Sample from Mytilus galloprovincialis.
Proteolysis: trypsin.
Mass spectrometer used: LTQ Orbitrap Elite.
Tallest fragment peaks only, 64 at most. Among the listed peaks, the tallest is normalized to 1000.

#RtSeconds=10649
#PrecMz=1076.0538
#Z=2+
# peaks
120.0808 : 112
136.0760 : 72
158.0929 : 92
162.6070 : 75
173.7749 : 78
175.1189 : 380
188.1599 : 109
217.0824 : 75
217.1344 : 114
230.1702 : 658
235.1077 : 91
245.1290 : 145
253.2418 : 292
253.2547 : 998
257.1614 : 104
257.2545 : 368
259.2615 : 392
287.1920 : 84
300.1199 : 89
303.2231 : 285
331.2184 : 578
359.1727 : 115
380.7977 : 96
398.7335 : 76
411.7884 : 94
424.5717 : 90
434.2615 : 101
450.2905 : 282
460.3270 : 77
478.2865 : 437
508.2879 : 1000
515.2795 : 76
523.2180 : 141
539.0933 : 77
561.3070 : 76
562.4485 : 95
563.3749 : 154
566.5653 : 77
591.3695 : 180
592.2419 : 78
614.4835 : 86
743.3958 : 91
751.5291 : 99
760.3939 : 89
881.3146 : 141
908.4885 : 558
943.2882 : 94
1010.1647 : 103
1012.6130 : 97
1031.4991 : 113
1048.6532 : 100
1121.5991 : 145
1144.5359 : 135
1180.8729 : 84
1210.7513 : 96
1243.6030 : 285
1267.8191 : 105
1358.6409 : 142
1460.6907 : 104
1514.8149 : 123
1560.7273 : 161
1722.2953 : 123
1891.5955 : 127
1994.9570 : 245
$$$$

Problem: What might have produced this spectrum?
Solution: (tmt)-TFITTDVNPFYDSFVR, 0.99

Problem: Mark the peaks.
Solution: 120.0808 immonium F | 136.0760 immonium Y | 158.0929 y1-NH3 | 175.1189 y1 | 217.0824 int(TD) | 217.1344 int(PF-CO) | 230.1702 whole tag | 235.1077 int(SF) | 245.1290 int(PF) | 257.1614 y2-NH3 | 303.2231 a1 | 331.2184 b1 | 359.1727 int(NPF) | 450.2905 a2 | 478.2865 b2 | 508.2879 y4 | 523.2180 int(PFYD) | 563.3749 a3 | 591.3695 b3 | 908.4885 b6 | 1121.5991 b8 | 1144.5359 y9 | 1243.6030 y10 | 1358.6409 y11 | 1560.7273 y13

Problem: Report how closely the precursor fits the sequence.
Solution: By calculation the m/z is 1076.0516, which means an error of +2.0 ppm.

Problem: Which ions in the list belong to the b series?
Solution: b1, b2, b3, b6 and b8.